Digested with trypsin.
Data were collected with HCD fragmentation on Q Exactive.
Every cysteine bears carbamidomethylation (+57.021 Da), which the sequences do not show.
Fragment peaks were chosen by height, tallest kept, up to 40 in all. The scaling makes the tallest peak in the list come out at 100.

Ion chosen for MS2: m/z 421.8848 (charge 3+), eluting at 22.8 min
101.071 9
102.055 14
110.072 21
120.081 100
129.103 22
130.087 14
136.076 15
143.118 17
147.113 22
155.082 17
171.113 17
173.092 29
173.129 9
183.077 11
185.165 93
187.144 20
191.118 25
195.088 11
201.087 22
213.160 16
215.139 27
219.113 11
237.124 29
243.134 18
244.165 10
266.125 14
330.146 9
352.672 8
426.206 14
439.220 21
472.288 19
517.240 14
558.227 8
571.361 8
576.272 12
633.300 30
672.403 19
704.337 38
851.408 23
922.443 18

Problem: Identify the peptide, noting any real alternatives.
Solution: VIEAFAGHYEK (prob. 0.99)

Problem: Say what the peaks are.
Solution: 102.06 = imm E; 110.07 = imm H; 120.08 = imm F; 129.10 = y1-H2O; 130.09 = y1-NH3; 136.08 = imm Y; 147.11 = y1; 173.09 = internal EA-CO; 183.08 = internal EA-H2O; 185.17 = a2; 191.12 = internal AF-CO; 195.09 = internal GH; 201.09 = internal EA; 213.16 = b2; 215.14 = internal IE-CO; 219.11 = internal AF; 243.13 = internal IE; 266.13 = internal AGH; 352.67 = y6 2+; 426.21 = y7 2+; 439.22 = y3; 517.24 = y9-H2O 2+; 633.30 = y5; 704.34 = y6; 851.41 = y7; 922.44 = y8

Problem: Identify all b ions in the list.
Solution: b2.

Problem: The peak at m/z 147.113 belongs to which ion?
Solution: The peak at m/z 147.113 comes from y1, that is, the last residue (K), charge 1+.